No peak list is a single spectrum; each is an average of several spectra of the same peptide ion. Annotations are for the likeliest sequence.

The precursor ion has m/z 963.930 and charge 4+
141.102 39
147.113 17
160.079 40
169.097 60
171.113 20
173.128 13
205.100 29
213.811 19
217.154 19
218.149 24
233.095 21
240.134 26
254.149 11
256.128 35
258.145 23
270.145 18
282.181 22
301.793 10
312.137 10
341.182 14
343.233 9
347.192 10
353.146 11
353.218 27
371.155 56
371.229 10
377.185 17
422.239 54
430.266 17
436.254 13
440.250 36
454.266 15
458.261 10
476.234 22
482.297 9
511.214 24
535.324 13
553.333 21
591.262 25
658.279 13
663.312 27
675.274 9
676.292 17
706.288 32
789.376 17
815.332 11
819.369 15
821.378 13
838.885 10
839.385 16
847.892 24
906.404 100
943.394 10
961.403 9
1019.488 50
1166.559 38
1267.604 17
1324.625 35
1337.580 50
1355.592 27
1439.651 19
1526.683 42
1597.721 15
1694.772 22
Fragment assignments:
147.11 → y1 +K
218.15 → y2 +A
347.19 → y3 +E
476.23 → y4 +E
591.26 → y5 +D
706.29 → y6 +D
819.37 → y7 +I
906.40 → y8 +S
1019.49 → y9 +I
1166.56 → y10 +F
1267.60 → y11 +T
1324.63 → y12 +G
1439.65 → y13 +D
1526.68 → y14 +S
1597.72 → y15 +A
1694.77 → y16 +P
847.89 → y16^2
838.89 → y16-H2O^2
839.39 → y16-NH3^2
256.13 → int(PAS)
270.15 → int(TPA)
371.16 → int(PASD)
Leading candidate: QYQN[+0.9840]AEDTRGRLVM[+15.9949]SC[+57.0215]MTPASDGTFISIDDEEAK, 45%; or QYQN[+0.9840]AEDTRGRLVMSC[+57.0215]M[+15.9949]TPASDGTFISIDDEEAK, 40%
Protein match: NADH-quinone oxidoreductase subunit G (nuoG, P33602)
Protein positions: 52-85

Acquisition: In terms of species, the sample is from Escherichia coli. Fragmentation was done with HCD.